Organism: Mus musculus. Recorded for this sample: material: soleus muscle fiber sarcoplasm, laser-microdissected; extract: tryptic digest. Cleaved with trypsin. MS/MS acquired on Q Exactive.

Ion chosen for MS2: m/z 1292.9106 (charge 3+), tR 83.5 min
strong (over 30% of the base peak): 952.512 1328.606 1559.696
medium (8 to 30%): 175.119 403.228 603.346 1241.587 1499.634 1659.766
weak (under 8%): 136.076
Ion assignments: 175.119 -> y1, 403.228 -> y3, 603.346 -> y5, 952.512 -> y8, 1241.587 -> y10, 1328.606 -> y11, 1559.696 -> y14, 1499.634 -> b13, 136.076 -> imm(Y)
Ranking:
1) FYSAELHDSGQYTFEISNEVGSSSC(+57.02)ETTFTVLDR [60%]
Measured neutral mass: 3875.710 Da